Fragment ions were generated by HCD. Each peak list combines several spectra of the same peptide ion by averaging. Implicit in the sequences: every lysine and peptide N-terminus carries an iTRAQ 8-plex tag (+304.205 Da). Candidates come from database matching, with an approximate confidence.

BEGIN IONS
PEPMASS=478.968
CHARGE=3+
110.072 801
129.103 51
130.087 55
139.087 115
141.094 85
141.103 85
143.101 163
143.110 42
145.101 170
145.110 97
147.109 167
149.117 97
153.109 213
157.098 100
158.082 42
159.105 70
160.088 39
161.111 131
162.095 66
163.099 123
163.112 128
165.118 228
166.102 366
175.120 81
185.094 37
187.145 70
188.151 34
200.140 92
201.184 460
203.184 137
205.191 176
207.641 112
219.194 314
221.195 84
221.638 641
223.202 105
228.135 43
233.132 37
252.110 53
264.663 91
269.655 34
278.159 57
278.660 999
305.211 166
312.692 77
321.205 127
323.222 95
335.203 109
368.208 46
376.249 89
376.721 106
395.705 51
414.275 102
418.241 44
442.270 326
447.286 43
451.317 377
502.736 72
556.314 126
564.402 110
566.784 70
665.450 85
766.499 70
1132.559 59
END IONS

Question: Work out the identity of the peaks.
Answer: 110.07 (immonium H) | 200.14 (internal NL-CO) | 221.64 (b1 2+) | 228.14 (internal NL) | 269.66 (b2-H2O 2+) | 278.66 (b2 2+) | 305.21 (tag ion) | 335.20 (b3 2+) | 376.72 (b4-H2O 2+) | 414.28 (a1) | 442.27 (b1) | 451.32 (y1) | 556.31 (b2) | 564.40 (y2) | 665.45 (y3) | 766.50 (y4)

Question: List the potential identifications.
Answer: HNLTTLK [high]